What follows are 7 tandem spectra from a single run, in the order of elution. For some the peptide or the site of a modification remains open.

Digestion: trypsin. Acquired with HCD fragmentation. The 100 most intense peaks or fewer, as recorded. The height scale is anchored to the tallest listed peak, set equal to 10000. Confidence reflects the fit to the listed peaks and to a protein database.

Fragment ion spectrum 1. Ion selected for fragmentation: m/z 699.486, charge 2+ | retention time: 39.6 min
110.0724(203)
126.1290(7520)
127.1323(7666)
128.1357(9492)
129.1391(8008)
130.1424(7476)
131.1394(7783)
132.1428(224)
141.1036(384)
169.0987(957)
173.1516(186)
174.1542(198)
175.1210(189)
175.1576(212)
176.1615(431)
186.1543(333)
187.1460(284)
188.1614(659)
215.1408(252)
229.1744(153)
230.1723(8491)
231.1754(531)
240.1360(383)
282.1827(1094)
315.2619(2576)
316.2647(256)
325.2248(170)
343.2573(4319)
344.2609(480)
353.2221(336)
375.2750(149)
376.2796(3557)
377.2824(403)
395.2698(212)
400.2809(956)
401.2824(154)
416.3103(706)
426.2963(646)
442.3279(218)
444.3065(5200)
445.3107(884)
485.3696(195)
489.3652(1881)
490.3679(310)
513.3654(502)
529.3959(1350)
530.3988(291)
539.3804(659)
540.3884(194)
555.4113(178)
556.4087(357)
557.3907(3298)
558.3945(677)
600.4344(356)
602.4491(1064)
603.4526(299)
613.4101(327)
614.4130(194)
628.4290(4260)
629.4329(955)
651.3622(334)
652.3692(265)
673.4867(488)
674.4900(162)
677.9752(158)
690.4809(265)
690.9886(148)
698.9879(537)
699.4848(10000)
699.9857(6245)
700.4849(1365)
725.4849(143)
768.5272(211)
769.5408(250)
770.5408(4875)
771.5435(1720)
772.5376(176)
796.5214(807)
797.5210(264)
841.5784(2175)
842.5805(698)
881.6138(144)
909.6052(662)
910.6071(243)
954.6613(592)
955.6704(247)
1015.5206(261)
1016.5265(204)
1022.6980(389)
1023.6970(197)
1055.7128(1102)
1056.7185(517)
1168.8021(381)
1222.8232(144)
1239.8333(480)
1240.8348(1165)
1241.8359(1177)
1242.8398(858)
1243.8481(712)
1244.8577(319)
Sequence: (+229.16)-LTIAPALLK(+229.16) (99%)
Calculated mass: 1396.9423 Da
Residues the ladder does not order: none
Fragment ions: 376.2796 is y_1 | 489.3652 is y_2 | 602.4491 is y_3 | 673.4867 is y_4 | 770.5408 is y_5 | 841.5784 is y_6 | 954.6613 is y_7 | 1055.7128 is y_8 | 343.2573 is b_1 | 444.3065 is b_2 | 557.3907 is b_3 | 628.4290 is b_4 | 725.4849 is b_5 | 796.5214 is b_6 | 909.6052 is b_7 | 1022.6980 is b_8 | 426.2963 is b_2-H2O | 539.3804 is b_3-H2O | 315.2619 is a_1 | 416.3103 is a_2 | 529.3959 is a_3 | 600.4344 is a_4 | 768.5272 is a_6 | 881.6138 is a_7 | 690.4809 is precursor-H2O^2+ | 699.4848 is precursor^2+ | 141.1036 is int AP-CO | 169.0987 is int AP | 187.1460 is int TI-CO | 215.1408 is int TI | 240.1360 is int APA | 282.1827 is int IAP | 353.2221 is int IAPA | 395.2698 is int PALL | 230.1723 is whole tag | 126.1290 is reporter ion | 127.1323 is reporter ion | 128.1357 is reporter ion | 129.1391 is reporter ion | 130.1424 is reporter ion | 131.1394 is reporter ion | 132.1428 is reporter ion M+1 | 231.1754 is whole tag M+1 | 316.2647 is a_1 M+1 | 344.2609 is b_1 M+1 | 377.2824 is y_1 M+1 | 445.3107 is b_2 M+1 | 490.3679 is y_2 M+1 | 530.3988 is a_3 M+1 | 540.3884 is b_3-H2O M+1 | 558.3945 is b_3 M+1 | 603.4526 is y_3 M+1 | 629.4329 is b_4 M+1 | 674.4900 is y_4 M+1 | 690.9886 is precursor-H2O^2+ M+1 | 699.9857 is precursor^2+ M+1 | 700.4849 is precursor^2+ M+2 | 771.5435 is y_5 M+1 | 797.5210 is b_6 M+1 | 842.5805 is y_6 M+1 | 910.6071 is b_7 M+1 | 955.6704 is y_7 M+1 | 1023.6970 is b_8 M+1 | 1056.7185 is y_8 M+1

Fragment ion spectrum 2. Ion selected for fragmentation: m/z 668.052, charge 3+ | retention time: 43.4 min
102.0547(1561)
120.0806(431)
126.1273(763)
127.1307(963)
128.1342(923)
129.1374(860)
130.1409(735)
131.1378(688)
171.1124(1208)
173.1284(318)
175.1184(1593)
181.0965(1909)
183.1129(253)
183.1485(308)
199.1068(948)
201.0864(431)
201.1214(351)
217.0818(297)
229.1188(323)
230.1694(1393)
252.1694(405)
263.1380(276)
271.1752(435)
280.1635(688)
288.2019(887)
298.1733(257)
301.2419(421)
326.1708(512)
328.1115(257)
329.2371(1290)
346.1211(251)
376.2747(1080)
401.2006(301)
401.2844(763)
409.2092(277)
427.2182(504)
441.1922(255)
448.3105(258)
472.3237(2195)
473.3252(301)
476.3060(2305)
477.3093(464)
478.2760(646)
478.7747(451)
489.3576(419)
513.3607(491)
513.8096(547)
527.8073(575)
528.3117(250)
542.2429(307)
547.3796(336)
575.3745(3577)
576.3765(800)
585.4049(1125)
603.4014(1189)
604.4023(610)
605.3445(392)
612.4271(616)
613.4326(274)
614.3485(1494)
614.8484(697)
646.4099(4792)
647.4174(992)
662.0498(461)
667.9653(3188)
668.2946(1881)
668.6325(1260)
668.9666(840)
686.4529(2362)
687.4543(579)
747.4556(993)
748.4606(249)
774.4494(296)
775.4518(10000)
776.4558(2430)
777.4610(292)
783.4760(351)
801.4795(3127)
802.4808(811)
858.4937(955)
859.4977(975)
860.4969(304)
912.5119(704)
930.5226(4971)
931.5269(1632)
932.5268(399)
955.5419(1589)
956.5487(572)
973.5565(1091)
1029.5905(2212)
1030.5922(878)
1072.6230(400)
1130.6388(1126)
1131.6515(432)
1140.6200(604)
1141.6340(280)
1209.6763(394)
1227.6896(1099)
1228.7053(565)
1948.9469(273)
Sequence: (+229.16)-VFVAEPTVEDTIAILR (90%)
Calculated mass: 2001.1349 Da
Residues the ladder does not order: none
Fragment ions: 175.1184 is y_1 | 288.2019 is y_2 | 401.2844 is y_3 | 472.3237 is y_4 | 585.4049 is y_5 | 686.4529 is y_6 | 801.4795 is y_7 | 930.5226 is y_8 | 1029.5905 is y_9 | 1130.6388 is y_10 | 1227.6896 is y_11 | 614.3485 is y_11^2+ | 329.2371 is b_1 | 476.3060 is b_2 | 575.3745 is b_3 | 646.4099 is b_4 | 775.4518 is b_5 | 973.5565 is b_7 | 1072.6230 is b_8 | 271.1752 is y_2-NH3 | 783.4760 is y_7-H2O | 912.5119 is y_8-H2O | 1209.6763 is y_11-H2O | 605.3445 is y_11-H2O^2+ | 955.5419 is b_7-H2O | 301.2419 is a_1 | 448.3105 is a_2 | 547.3796 is a_3 | 747.4556 is a_5 | 662.0498 is precursor-H2O^3+ | 171.1124 is int VA | 173.1284 is int TV-CO | 181.0965 is int PT-H2O | 183.1129 is int TV-H2O | 199.1068 is int PT | 201.0864 is int AE | 201.1214 is int TV | 217.0818 is int DT | 229.1188 is int VE | 280.1635 is int PTV-H2O | 298.1733 is int PTV | 328.1115 is int EDT-H2O | 346.1211 is int EDT | 401.2006 is int DTIA | 427.2182 is int EPTV | 542.2429 is int PTVED | 102.0547 is immonium E | 120.0806 is immonium F | 230.1694 is whole tag | 126.1273 is reporter ion | 127.1307 is reporter ion | 128.1342 is reporter ion | 129.1374 is reporter ion | 130.1409 is reporter ion | 131.1378 is reporter ion | 473.3252 is y_4 M+1 | 477.3093 is b_2 M+1 | 576.3765 is b_3 M+1 | 614.8484 is y_11^2+ M+1 | 647.4174 is b_4 M+1 | 687.4543 is y_6 M+1 | 748.4606 is a_5 M+1 | 776.4558 is b_5 M+1 | 777.4610 is b_5 M+2 | 802.4808 is y_7 M+1 | 931.5269 is y_8 M+1 | 932.5268 is y_8 M+2 | 956.5487 is b_7-H2O M+1 | 1030.5922 is y_9 M+1 | 1131.6515 is y_10 M+1
Another precursor seems to contribute: (+229.16)-LGIVMDPIDTINIK(+229.16), 3+, precursor 667.40. Ions: 376.2747 is y_1 | 489.3576 is y_2 | 513.3607 is b_3 | 603.4014 is y_3 | 612.4271 is b_4 | 858.4937 is b_6

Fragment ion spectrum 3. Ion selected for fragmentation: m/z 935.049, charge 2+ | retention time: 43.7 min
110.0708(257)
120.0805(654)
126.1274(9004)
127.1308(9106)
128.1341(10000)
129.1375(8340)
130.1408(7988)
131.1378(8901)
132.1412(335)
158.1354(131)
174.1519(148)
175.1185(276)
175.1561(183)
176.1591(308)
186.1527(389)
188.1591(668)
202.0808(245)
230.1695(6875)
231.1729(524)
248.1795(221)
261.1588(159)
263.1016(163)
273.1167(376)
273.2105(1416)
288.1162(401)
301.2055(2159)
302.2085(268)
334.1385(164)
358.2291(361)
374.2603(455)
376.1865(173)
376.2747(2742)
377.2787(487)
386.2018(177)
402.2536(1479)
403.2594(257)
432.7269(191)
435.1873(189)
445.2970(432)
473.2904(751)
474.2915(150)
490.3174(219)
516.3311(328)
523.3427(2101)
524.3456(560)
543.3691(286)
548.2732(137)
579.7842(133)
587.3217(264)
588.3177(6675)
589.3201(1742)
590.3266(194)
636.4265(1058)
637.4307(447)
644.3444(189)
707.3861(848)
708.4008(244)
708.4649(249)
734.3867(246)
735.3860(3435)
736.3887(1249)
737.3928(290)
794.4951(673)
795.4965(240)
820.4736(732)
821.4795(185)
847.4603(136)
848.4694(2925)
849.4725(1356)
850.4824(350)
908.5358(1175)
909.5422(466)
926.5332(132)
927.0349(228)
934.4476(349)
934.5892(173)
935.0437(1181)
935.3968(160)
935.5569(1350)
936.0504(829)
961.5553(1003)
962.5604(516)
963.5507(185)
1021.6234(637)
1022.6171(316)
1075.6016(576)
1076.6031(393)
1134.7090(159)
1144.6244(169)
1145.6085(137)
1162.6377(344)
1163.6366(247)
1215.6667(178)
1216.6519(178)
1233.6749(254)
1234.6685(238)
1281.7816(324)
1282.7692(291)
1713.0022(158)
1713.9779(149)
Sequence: (+229.16)-ATADFLINSALFK(+229.16) (90%)
Calculated mass: 1868.0813 Da
Residues the ladder does not order: none
Fragment ions: 376.2747 is y_1 | 523.3427 is y_2 | 636.4265 is y_3 | 794.4951 is y_5 | 908.5358 is y_6 | 1021.6234 is y_7 | 1134.7090 is y_8 | 1281.7816 is y_9 | 301.2055 is b_1 | 402.2536 is b_2 | 473.2904 is b_3 | 588.3177 is b_4 | 735.3860 is b_5 | 848.4694 is b_6 | 961.5553 is b_7 | 1075.6016 is b_8 | 1162.6377 is b_9 | 1233.6749 is b_10 | 1144.6244 is b_9-H2O | 1145.6085 is b_9-NH3 | 273.2105 is a_1 | 374.2603 is a_2 | 445.2970 is a_3 | 707.3861 is a_5 | 820.4736 is a_6 | 926.5332 is precursor-NH3^2+ | 935.0437 is precursor^2+ | 202.0808 is int NS | 261.1588 is int FL | 263.1016 is int DF | 273.1167 is int NSA | 288.1162 is int TAD | 334.1385 is int ADF | 376.1865 is int DFL | 386.2018 is int INSA | 435.1873 is int TADF | 120.0805 is immonium F | 230.1695 is whole tag | 126.1274 is reporter ion | 127.1308 is reporter ion | 128.1341 is reporter ion | 129.1375 is reporter ion | 130.1408 is reporter ion | 131.1378 is reporter ion | 132.1412 is reporter ion M+1 | 231.1729 is whole tag M+1 | 302.2085 is b_1 M+1 | 377.2787 is y_1 M+1 | 403.2594 is b_2 M+1 | 474.2915 is b_3 M+1 | 524.3456 is y_2 M+1 | 589.3201 is b_4 M+1 | 590.3266 is b_4 M+2 | 637.4307 is y_3 M+1 | 736.3887 is b_5 M+1 | 737.3928 is b_5 M+2 | 795.4965 is y_5 M+1 | 821.4795 is a_6 M+1 | 849.4725 is b_6 M+1 | 850.4824 is b_6 M+2 | 909.5422 is y_6 M+1 | 927.0349 is precursor-NH3^2+ M+1 | 962.5604 is b_7 M+1 | 1076.6031 is b_8 M+1 | 1163.6366 is b_9 M+1 | 1234.6685 is b_10 M+1

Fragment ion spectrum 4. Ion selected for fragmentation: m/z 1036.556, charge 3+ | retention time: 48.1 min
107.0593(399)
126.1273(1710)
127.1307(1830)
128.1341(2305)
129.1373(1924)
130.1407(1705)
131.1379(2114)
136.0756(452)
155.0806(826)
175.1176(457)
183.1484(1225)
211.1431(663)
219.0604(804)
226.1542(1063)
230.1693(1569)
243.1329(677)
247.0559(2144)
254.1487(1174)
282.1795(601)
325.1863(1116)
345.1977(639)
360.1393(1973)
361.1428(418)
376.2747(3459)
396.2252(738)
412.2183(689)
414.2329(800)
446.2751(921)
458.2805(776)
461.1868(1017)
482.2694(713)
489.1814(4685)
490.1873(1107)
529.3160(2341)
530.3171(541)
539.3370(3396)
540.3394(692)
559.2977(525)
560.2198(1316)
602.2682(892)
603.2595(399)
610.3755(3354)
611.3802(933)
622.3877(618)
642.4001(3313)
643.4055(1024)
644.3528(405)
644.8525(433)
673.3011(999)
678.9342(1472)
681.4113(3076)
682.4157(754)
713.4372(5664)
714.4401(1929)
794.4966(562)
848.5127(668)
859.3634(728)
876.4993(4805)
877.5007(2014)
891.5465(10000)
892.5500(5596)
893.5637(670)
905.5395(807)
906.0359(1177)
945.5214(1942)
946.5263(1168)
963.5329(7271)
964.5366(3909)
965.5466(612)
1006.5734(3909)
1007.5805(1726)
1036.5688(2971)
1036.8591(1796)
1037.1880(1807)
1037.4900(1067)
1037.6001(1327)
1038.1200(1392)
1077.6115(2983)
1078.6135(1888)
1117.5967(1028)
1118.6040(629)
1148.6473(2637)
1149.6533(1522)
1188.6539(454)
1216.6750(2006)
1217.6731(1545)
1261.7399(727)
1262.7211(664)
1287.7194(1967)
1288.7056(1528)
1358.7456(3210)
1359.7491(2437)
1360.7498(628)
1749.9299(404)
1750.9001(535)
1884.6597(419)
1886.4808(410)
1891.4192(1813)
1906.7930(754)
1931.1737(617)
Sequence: [+229.1629]-DLALAYSPGVAAPC[+45.9877]LEIAADPLAAYK[+229.1629] (90%)
Fragment ions: 376.2747 is y_1 | 539.3370 is y_2 | 610.3755 is y_3 | 681.4113 is y_4 | 794.4966 is y_5 | 891.5465 is y_6 | 446.2751 is y_6^2+ | 1006.5734 is y_7 | 1077.6115 is y_8 | 1148.6473 is y_9 | 1261.7399 is y_10 | 345.1977 is b_1 | 458.2805 is b_2 | 529.3160 is b_3 | 642.4001 is b_4 | 713.4372 is b_5 | 876.4993 is b_6 | 963.5329 is b_7 | 1117.5967 is b_9 | 1216.6750 is b_10 | 1287.7194 is b_11 | 1358.7456 is b_12 | 945.5214 is b_7-H2O | 155.0806 is int PG | 183.1484 is int PL-CO | 211.1431 is int PL | 219.0604 is int PC[+45.9877]-CO | 243.1329 is int LE | 247.0559 is int PC[+45.9877] | 254.1487 is int PGV | 282.1795 is int PLA | 325.1863 is int PGVA | 360.1393 is int PC[+45.9877]L | 396.2252 is int PGVAA | 489.1814 is int PC[+45.9877]LE | 602.2682 is int PC[+45.9877]LEI | 673.3011 is int PC[+45.9877]LEIA | 136.0756 is immonium Y | 230.1693 is whole tag | 126.1273 is reporter ion | 127.1307 is reporter ion | 128.1341 is reporter ion | 129.1373 is reporter ion | 130.1407 is reporter ion | 131.1379 is reporter ion | 361.1428 is int PC[+45.9877]L M+1 | 490.1873 is int PC[+45.9877]LE M+1 | 530.3171 is b_3 M+1 | 540.3394 is y_2 M+1 | 611.3802 is y_3 M+1 | 643.4055 is b_4 M+1 | 682.4157 is y_4 M+1 | 714.4401 is b_5 M+1 | 877.5007 is b_6 M+1 | 892.5500 is y_6 M+1 | 946.5263 is b_7-H2O M+1 | 964.5366 is b_7 M+1 | 965.5466 is b_7 M+2 | 1007.5805 is y_7 M+1 | 1078.6135 is y_8 M+1 | 1118.6040 is b_9 M+1 | 1149.6533 is y_9 M+1 | 1217.6731 is b_10 M+1 | 1359.7491 is b_12 M+1 | 1360.7498 is b_12 M+2

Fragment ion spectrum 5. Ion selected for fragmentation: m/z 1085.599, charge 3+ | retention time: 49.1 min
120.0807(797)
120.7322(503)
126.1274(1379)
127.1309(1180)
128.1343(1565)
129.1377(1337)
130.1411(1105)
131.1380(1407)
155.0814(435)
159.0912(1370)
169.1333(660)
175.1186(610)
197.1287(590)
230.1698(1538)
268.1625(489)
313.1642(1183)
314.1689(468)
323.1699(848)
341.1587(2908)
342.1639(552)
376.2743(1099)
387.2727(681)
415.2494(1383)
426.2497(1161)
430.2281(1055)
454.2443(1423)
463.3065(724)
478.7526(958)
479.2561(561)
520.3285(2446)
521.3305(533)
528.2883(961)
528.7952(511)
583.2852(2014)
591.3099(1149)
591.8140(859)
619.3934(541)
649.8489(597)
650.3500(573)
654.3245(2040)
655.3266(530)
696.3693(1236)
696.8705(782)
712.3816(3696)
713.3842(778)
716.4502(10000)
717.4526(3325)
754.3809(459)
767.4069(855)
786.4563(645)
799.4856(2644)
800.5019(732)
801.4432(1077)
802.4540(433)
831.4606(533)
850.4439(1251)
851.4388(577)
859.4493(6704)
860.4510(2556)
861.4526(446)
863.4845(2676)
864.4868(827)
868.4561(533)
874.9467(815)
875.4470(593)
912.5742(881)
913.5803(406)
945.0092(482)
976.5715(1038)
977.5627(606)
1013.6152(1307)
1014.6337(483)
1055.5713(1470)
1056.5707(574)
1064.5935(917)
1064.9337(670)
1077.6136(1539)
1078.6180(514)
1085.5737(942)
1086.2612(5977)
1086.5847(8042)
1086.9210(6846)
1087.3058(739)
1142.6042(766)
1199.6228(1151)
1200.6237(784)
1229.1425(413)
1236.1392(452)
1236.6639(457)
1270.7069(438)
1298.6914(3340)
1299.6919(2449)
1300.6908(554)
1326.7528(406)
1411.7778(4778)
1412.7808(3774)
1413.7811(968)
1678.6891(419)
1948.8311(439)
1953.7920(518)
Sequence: (+229.16)-GQPAEFPVSGVIPGWIEALTLM(+15.99)PVGSK(+229.16) (90%)
Calculated mass: 3253.7827 Da
Residues the ladder does not order: G1-Q2, P3-E5, P7-V8, P13-L19
Fragment ions: 376.2743 is y_1 | 463.3065 is y_2 | 520.3285 is y_3 | 619.3934 is y_4 | 716.4502 is y_5 | 863.4845 is y_6 | 976.5715 is y_7 | 1077.6136 is y_8 | 415.2494 is b_2 | 712.3816 is b_5 | 859.4493 is b_6 | 1055.5713 is b_8 | 1142.6042 is b_9 | 1199.6228 is b_10 | 1298.6914 is b_11 | 1411.7778 is b_12 | 799.4856 is y_6-CH4SO | 912.5742 is y_7-CH4SO | 1013.6152 is y_8-CH4SO | 155.0814 is int PG | 169.1333 is int PV-CO | 197.1287 is int PV | 268.1625 is int IPG | 314.1689 is int IEA | 341.1587 is int PGW | 454.2443 is int IPGW | 583.2852 is int PGWIE | 654.3245 is int PGWIEA | 120.0807 is immonium F | 159.0912 is immonium W | 230.1698 is whole tag | 126.1274 is reporter ion | 127.1309 is reporter ion | 128.1343 is reporter ion | 129.1377 is reporter ion | 130.1411 is reporter ion | 131.1380 is reporter ion | 342.1639 is int PGW M+1 | 521.3305 is y_3 M+1 | 655.3266 is int PGWIEA M+1 | 713.3842 is b_5 M+1 | 717.4526 is y_5 M+1 | 860.4510 is b_6 M+1 | 861.4526 is b_6 M+2 | 864.4868 is y_6 M+1 | 913.5803 is y_7-CH4SO M+1 | 1056.5707 is b_8 M+1 | 1078.6180 is y_8 M+1 | 1200.6237 is b_10 M+1 | 1299.6919 is b_11 M+1 | 1300.6908 is b_11 M+2 | 1412.7808 is b_12 M+1 | 1413.7811 is b_12 M+2

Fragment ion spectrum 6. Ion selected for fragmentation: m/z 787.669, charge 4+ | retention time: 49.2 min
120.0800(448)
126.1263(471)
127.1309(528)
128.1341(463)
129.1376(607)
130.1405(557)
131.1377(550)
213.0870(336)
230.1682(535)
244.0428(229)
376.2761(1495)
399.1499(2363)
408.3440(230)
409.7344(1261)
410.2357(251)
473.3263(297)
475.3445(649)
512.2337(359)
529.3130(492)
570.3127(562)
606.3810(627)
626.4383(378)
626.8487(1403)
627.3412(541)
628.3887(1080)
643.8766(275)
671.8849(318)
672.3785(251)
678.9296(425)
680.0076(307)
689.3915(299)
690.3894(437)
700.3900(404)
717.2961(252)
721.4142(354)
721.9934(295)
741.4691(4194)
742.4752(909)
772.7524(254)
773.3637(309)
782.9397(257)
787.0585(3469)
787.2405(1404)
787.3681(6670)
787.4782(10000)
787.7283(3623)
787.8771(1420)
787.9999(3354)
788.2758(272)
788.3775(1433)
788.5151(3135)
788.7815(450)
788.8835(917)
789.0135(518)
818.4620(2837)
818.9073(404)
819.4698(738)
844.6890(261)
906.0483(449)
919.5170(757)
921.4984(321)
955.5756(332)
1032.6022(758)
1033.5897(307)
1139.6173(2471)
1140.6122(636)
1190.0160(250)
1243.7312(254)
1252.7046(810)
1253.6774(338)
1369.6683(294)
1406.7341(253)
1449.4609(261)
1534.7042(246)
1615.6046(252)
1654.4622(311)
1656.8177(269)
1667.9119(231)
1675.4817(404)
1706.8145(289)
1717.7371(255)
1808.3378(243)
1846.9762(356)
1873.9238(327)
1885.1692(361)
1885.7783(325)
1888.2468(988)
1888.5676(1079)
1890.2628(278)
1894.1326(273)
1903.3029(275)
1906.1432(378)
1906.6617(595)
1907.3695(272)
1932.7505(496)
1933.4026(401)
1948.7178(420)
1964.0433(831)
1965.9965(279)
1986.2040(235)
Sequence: [+229.1629]-LADVIPDADIFLGC[+45.9877]SGPGVLTPDMVK[+229.1629] (90%)
Fragment ions: 376.2761 is y_1 | 475.3445 is y_2 | 606.3810 is y_3 | 721.4142 is y_4 | 818.4620 is y_5 | 409.7344 is y_5^2+ | 919.5170 is y_6 | 1032.6022 is y_7 | 671.8849 is y_11^2+ | 529.3130 is b_3 | 628.3887 is b_4 | 741.4691 is b_5 | 1139.6173 is b_9 | 1252.7046 is b_10 | 213.0870 is int PD | 399.1499 is int PDAD | 512.2337 is int PDADI | 120.0800 is immonium F | 230.1682 is whole tag | 126.1263 is reporter ion | 127.1309 is reporter ion | 128.1341 is reporter ion | 129.1376 is reporter ion | 130.1405 is reporter ion | 131.1377 is reporter ion | 410.2357 is y_5^2+ M+1 | 742.4752 is b_5 M+1 | 819.4698 is y_5 M+1 | 1140.6122 is b_9 M+1

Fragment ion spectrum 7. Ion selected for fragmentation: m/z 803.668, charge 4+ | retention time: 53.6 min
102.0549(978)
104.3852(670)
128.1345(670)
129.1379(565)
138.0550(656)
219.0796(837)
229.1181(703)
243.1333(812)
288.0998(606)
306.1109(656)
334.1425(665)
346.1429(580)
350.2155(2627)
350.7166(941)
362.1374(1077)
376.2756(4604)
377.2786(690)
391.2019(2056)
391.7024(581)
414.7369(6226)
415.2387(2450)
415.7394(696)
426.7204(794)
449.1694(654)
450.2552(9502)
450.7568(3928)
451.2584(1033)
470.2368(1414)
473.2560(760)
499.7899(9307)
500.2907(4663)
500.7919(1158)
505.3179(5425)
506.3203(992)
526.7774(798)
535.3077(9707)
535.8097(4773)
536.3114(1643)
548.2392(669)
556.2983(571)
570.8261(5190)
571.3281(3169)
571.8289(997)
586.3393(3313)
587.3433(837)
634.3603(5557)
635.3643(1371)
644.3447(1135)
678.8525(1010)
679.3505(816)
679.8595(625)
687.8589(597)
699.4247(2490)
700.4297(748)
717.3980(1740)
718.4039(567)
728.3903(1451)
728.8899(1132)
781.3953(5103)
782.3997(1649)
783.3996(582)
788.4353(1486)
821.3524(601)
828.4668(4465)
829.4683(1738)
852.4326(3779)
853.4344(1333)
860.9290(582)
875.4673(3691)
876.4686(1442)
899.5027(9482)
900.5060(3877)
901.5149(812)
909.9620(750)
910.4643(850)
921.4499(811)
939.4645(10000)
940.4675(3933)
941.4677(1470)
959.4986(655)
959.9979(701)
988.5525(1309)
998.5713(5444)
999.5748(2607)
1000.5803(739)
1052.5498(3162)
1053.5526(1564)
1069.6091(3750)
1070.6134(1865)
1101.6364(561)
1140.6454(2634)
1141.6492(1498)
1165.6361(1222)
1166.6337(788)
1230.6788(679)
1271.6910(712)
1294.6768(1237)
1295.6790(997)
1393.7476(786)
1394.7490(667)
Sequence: (+229.16)-DQILEAVAAM(+15.99)SVMDVVELISAM(+15.99)EEK(+229.16) (65%); (+229.16)-DQILEAVAAMSVM(+15.99)DVVELISAM(+15.99)EEK(+229.16) (15%); (+229.16)-DQIIEAVAAM(+15.99)SVMDVVELISAM(+15.99)EEK(+229.16) (10%)
Fragment ions under the best match: 376.2756 is y_1 | 505.3179 is y_2 | 634.3603 is y_3 | 781.3953 is y_4 | 391.2019 is y_4^2+ | 852.4326 is y_5 | 426.7204 is y_5^2+ | 939.4645 is y_6 | 470.2368 is y_6^2+ | 1052.5498 is y_7 | 526.7774 is y_7^2+ | 1165.6361 is y_8 | 1294.6768 is y_9 | 1393.7476 is y_10 | 473.2560 is b_2 | 586.3393 is b_3 | 699.4247 is b_4 | 828.4668 is b_5 | 899.5027 is b_6 | 998.5713 is b_7 | 1069.6091 is b_8 | 1140.6454 is b_9 | 717.3980 is y_4-CH4SO | 788.4353 is y_5-CH4SO | 875.4673 is y_6-CH4SO | 921.4499 is y_6-H2O | 988.5525 is y_7-CH4SO | 1101.6364 is y_8-CH4SO | 1230.6788 is y_9-CH4SO | 219.0796 is int AM(+15.99) | 229.1181 is int VE | 243.1333 is int LE | 288.0998 is int AM(+15.99)S-H2O | 306.1109 is int AM(+15.99)S | 334.1425 is int M(+15.99)SV | 346.1429 is int VMD | 102.0549 is immonium E | 128.1345 is reporter ion | 129.1379 is reporter ion | 377.2786 is y_1 M+1 | 391.7024 is y_4^2+ M+1 | 506.3203 is y_2 M+1 | 587.3433 is b_3 M+1 | 635.3643 is y_3 M+1 | 700.4297 is b_4 M+1 | 718.4039 is y_4-CH4SO M+1 | 782.3997 is y_4 M+1 | 783.3996 is y_4 M+2 | 829.4683 is b_5 M+1 | 853.4344 is y_5 M+1 | 876.4686 is y_6-CH4SO M+1 | 900.5060 is b_6 M+1 | 901.5149 is b_6 M+2 | 940.4675 is y_6 M+1 | 941.4677 is y_6 M+2 | 999.5748 is b_7 M+1 | 1000.5803 is b_7 M+2 | 1053.5526 is y_7 M+1 | 1070.6134 is b_8 M+1 | 1141.6492 is b_9 M+1 | 1166.6337 is y_8 M+1 | 1295.6790 is y_9 M+1 | 1394.7490 is y_10 M+1